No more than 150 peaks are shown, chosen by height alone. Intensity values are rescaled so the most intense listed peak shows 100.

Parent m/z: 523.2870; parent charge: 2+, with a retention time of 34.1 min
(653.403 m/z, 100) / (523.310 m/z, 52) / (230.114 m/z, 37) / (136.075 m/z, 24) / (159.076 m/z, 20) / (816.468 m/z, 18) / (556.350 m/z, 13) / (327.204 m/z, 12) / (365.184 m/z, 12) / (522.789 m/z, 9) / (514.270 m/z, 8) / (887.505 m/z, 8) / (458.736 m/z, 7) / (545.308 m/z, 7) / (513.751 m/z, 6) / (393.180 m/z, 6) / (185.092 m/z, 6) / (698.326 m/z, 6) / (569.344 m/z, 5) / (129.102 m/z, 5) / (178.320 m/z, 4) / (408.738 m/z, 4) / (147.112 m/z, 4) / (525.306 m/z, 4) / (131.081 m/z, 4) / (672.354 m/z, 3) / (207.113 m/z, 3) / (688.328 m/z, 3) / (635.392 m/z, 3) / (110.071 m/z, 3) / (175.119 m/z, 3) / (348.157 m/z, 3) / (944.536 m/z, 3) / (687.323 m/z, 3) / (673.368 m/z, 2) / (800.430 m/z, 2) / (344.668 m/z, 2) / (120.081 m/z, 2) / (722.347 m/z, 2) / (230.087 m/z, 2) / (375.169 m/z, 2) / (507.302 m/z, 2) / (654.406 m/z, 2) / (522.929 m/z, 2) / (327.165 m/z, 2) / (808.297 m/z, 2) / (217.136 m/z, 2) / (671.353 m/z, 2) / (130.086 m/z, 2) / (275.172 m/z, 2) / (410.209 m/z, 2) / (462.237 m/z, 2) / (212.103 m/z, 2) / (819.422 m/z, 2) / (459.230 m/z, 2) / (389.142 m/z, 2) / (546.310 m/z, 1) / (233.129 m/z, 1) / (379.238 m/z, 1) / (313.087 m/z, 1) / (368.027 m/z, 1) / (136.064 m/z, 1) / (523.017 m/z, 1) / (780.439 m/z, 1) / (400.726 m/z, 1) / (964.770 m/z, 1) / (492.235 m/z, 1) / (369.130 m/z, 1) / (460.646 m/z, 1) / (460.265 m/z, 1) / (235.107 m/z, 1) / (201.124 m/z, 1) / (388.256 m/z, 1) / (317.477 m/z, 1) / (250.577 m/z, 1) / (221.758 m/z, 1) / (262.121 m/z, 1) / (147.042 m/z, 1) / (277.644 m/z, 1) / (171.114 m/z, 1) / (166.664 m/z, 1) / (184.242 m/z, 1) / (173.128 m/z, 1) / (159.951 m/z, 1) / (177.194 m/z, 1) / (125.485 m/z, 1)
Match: TGAYPPALQK
Probability: 99%
Chemical formula: C48H76N12O14
Monoisotopic mass: 1044.5604 Da
Bond coverage: 8 of 9
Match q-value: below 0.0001
Measured neutral mass: 1044.559 Da
Order taken from the database: P6-A7
Fragment ions:
653.403: y6
230.114: b3
136.075: Y immonium
159.076: b2
816.468: y7
556.350: y5
327.204: y6^2+
365.184: a4
887.505: y8
393.180: b4
129.102: y1-H2O
408.738: y7^2+
147.112: y1
131.081: a2
207.113: int. AY-CO
944.536: y9
375.169: b4-H2O
654.406: y6 iso1
130.086: y1-NH3
275.172: y2
212.103: b3-H2O
379.238: int. PPAL
235.107: int. AY
388.256: y3

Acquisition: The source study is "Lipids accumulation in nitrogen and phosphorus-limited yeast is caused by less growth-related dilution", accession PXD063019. The study's record names Yarrowia lipolytica and Rhodotorula toruloides. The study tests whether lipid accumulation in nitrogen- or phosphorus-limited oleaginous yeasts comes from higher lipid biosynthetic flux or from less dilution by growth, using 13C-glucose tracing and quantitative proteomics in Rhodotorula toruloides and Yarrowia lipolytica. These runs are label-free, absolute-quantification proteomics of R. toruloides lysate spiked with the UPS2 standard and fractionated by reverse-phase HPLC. Conditions of this sample: strain: IFO0880; material: cells; method: label-free data-dependent acquisition, Orbitrap Fusion Lumos. Protein digestion was performed with trypsin. Fragmentation method: HCD.